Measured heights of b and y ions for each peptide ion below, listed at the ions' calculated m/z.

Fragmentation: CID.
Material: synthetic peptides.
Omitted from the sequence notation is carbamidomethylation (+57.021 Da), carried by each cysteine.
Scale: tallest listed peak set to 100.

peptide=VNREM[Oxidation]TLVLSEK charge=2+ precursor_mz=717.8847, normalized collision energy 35
BEGIN PEAKS
[214.119, 3] b2
[276.155, 37] y2
[363.187, 65] y3
[370.220, 20] b3
[374.176, 8] b6++
[395.239, 7] y7++
[476.271, 61] y4
[480.253, 5] b8++
[499.262, 21] b4
[533.278, 8] y9++
[575.340, 24] y5
[580.311, 13] b10++
[611.329, 33] y10++
[646.298, 22] b5
[668.350, 35] y11++
[688.424, 64] y6
[747.345, 10] b6
[789.472, 15] y7
[860.429, 47] b7
[936.507, 7] y8
[959.498, 100] b8
[1065.550, 7] y9
[1072.582, 80] b9
[1159.614, 39] b10
[1288.657, 64] b11
END PEAKS

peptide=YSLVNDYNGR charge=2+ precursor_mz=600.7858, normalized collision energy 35
BEGIN PEAKS
[175.119, 1] y1
[232.140, 3] y2
[251.103, 6] b2
[346.183, 34] y3
[364.187, 11] b3
[369.662, 1] y6++
[419.196, 1] y7++
[463.255, 15] b4
[475.738, 18] y8++
[509.247, 18] y4
[519.254, 3] y9++
[577.298, 4] b5
[624.274, 18] y5
[692.325, 5] b6
[738.317, 100] y6
[837.385, 41] y7
[855.388, 1] b7
[950.469, 21] y8
[969.431, 1] b8
[1026.453, 1] b9
[1037.501, 4] y9
END PEAKS

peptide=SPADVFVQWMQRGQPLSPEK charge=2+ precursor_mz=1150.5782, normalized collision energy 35
BEGIN PEAKS
[371.156, 2] b4
[373.208, 20] y3
[460.240, 19] y4
[470.225, 5] b5
[570.312, 1] y10++
[573.324, 2] y5
[617.293, 5] b6
[670.377, 69] y6
[716.361, 5] b7
[723.353, 1] b12++
[751.864, 1] b13++
[792.901, 3] y13++
[798.436, 2] y7
[815.893, 3] b14++
[842.435, 6] y14++
[844.420, 5] b8
[855.457, 13] y8
[864.420, 2] b15++
[915.970, 8] y15++
[964.478, 6] b17++
[965.504, 78] y16++
[1011.558, 14] y9
[1023.017, 19] y17++
[1030.499, 4] b9
[1058.536, 12] y18++
[1077.526, 9] b19++
[1107.062, 5] y19++
[1139.617, 3] y10
[1161.540, 5] b10
[1270.657, 18] y11
[1289.598, 2] b11
[1445.699, 13] b12
[1456.737, 21] y12
[1502.721, 5] b13
[1584.795, 19] y13
[1630.779, 100] b14
[1683.864, 10] y14
[1727.832, 1] b15
[1830.932, 6] y15
[1840.916, 23] b16
[1927.948, 25] b17
[1930.000, 13] y16
END PEAKS

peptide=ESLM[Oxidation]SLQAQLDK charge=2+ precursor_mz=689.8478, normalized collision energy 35
BEGIN PEAKS
[217.082, 1] b2
[262.140, 20] y2
[330.166, 4] b3
[375.224, 39] y3
[408.235, 1] y7++
[451.751, 1] y8++
[477.201, 7] b4
[503.282, 36] y4
[525.268, 24] y9++
[564.233, 2] b5
[574.320, 86] y5
[581.810, 41] y10++
[625.326, 3] y11++
[677.317, 9] b6
[702.378, 90] y6
[805.376, 10] b7
[815.462, 30] y7
[876.413, 8] b8
[902.494, 100] y8
[1004.472, 10] b9
[1049.530, 19] y9
[1117.556, 9] b10
[1162.614, 2] y10
[1232.583, 7] b11
[1249.646, 1] y11
END PEAKS

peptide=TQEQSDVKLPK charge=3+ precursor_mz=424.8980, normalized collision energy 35
BEGIN PEAKS
[147.113, 1] y1
[179.128, 1] y3++
[230.114, 15] b2
[243.176, 1] y4++
[244.166, 3] y2
[292.710, 46] y5++
[350.224, 1] y6++
[357.250, 5] y3
[359.156, 3] b3
[393.740, 4] y7++
[457.769, 8] y8++
[458.722, 1] b8++
[485.345, 3] y4
[487.215, 2] b4
[515.264, 1] b9++
[522.290, 100] y9++
[563.791, 1] b10++
[574.247, 1] b5
[584.413, 2] y5
[586.320, 10] y10++
[689.274, 8] b6
[699.440, 1] y6
[786.472, 2] y7
[788.342, 1] b7
[914.531, 1] y8
[916.437, 1] b8
[1029.521, 1] b9
[1043.573, 1] y9
END PEAKS

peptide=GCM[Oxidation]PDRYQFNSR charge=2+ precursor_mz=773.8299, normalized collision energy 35
BEGIN PEAKS
[218.059, 1] b2
[262.151, 4] y2
[365.095, 3] b3
[367.141, 2] b6++
[376.194, 1] y3
[448.673, 4] b7++
[462.148, 1] b4
[485.746, 100] y7++
[523.262, 5] y4
[543.260, 1] y8++
[577.174, 5] b5
[586.237, 2] b9++
[591.786, 12] y9++
[643.258, 8] b10++
[651.321, 6] y5
[665.304, 5] y10++
[733.276, 78] b6
[745.319, 16] y11++
[814.384, 9] y6
[896.339, 3] b7
[970.485, 11] y7
[1024.397, 4] b8
[1171.466, 4] b9
[1182.565, 1] y9
[1285.509, 2] b10
[1329.600, 1] y10
[1372.541, 3] b11
END PEAKS

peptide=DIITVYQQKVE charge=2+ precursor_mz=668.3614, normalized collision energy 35
BEGIN PEAKS
[229.118, 5] b2
[247.129, 11] y2
[316.174, 1] y5++
[342.202, 6] b3
[375.224, 10] y3
[443.250, 5] b4
[447.240, 1] y7++
[497.764, 1] y8++
[503.282, 7] y4
[542.318, 14] b5
[545.301, 87] b9++
[554.306, 9] y9++
[594.835, 100] b10++
[610.848, 3] y10++
[631.341, 9] y5
[705.382, 12] b6
[794.404, 32] y6
[833.440, 7] b7
[893.473, 6] y7
[961.499, 18] b8
[994.520, 15] y8
[1089.594, 53] b9
[1107.604, 3] y9
[1188.662, 32] b10
END PEAKS

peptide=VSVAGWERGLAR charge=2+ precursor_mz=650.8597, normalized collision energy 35
BEGIN PEAKS
[187.108, 4] b2
[246.156, 9] y2
[286.176, 23] b3
[351.206, 4] y6++
[357.213, 5] b4
[359.240, 8] y3
[414.235, 4] b5
[416.262, 71] y4
[443.233, 3] b8++
[444.246, 12] y7++
[472.757, 11] y8++
[508.275, 21] y9++
[528.285, 5] b10++
[557.809, 21] y10++
[563.804, 1] b11++
[572.363, 74] y5
[600.314, 8] b6
[601.325, 19] y11++
[701.405, 8] y6
[729.357, 12] b7
[885.458, 33] b8
[887.485, 3] y7
[942.479, 7] b9
[944.506, 9] y8
[1015.543, 6] y9
[1055.563, 23] b10
[1114.612, 2] y10
[1126.600, 100] b11
[1201.644, 1] y11
END PEAKS

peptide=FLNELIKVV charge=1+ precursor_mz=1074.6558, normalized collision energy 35
BEGIN PEAKS
[345.250, 11] y3
[375.203, 7] b3
[458.334, 12] y4
[504.245, 30] b4
[571.418, 6] y5
[617.329, 41] b5
[700.460, 10] y6
[730.413, 55] b6
[814.503, 6] y7
[858.508, 10] b7
[957.577, 100] b8
END PEAKS

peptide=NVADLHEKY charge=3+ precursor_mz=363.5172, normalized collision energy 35
BEGIN PEAKS
[182.081, 6] y1
[214.119, 14] b2
[220.113, 1] y3++
[285.156, 7] b3
[288.642, 1] y4++
[310.176, 1] y2
[325.666, 2] b6++
[345.184, 23] y5++
[390.188, 1] b7++
[400.183, 3] b4
[402.698, 4] y6++
[438.217, 100] y7++
[439.219, 42] y3
[487.751, 6] y8++
[513.267, 1] b5
[576.278, 1] y4
[650.326, 1] b6
[689.362, 1] y5
[779.368, 1] b7
[804.389, 1] y6
END PEAKS

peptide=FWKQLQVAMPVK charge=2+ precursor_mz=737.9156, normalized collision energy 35
BEGIN PEAKS
[246.181, 2] y2
[334.155, 23] b2
[343.234, 43] y3
[416.229, 3] b6++
[443.265, 4] y8++
[462.250, 8] b3
[474.274, 38] y4
[501.282, 2] b8++
[507.294, 2] y9++
[545.312, 33] y5
[566.802, 3] b9++
[571.342, 72] y10++
[590.309, 31] b4
[615.329, 6] b10++
[644.380, 42] y6
[664.381, 27] y11++
[664.863, 27] b11++
[703.393, 16] b5
[772.439, 28] y7
[831.451, 15] b6
[885.523, 62] y8
[930.520, 19] b7
[1001.557, 30] b8
[1013.581, 100] y9
[1132.597, 57] b9
[1141.676, 45] y10
[1229.650, 2] b10
[1327.755, 1] y11
[1328.718, 16] b11
END PEAKS